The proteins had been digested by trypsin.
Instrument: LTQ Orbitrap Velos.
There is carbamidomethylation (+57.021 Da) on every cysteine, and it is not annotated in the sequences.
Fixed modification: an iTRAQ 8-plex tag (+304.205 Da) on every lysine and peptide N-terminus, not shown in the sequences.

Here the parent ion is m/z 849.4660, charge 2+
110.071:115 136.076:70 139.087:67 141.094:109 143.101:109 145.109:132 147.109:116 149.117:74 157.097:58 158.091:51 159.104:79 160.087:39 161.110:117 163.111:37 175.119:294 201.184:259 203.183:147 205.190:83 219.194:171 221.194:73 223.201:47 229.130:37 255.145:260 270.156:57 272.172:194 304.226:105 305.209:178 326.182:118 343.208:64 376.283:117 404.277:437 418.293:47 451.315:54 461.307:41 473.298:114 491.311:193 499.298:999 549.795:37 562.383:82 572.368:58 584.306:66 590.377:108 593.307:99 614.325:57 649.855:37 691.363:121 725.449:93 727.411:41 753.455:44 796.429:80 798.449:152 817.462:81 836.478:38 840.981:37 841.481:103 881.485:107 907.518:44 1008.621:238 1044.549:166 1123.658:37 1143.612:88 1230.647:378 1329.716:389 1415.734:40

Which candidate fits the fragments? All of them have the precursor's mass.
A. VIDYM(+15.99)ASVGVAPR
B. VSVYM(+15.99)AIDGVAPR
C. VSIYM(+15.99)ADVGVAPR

VSVYM(+15.99)AIDGVAPR, listed as B. Counting the matched b and y ions gives 5 for A, 11 for B and 6 for C.

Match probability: 99%
Ions assigned: 136.076 = Imm-Y; 157.097 = internal GV; 158.091 = y1-NH3; 175.119 = y1; 255.145 = y2-NH3; 272.172 = y2; 326.182 = y3-NH3; 343.208 = y3; 376.283 = a1; 404.277 = b1; 473.298 = b2-H2O; 491.311 = b2; 499.298 = y5; 562.383 = a3; 572.368 = b3-H2O; 590.377 = b3; 614.325 = y6; 725.449 = a4; 727.411 = y7; 753.455 = b4; 798.449 = y8; 817.462 = precursor-CH4SO 2+; 836.478 = b5-CH4SO; 881.485 = y9-CH4SO; 907.518 = b6-CH4SO; 1044.549 = y10-CH4SO; 1143.612 = y11-CH4SO; 1230.647 = y12-CH4SO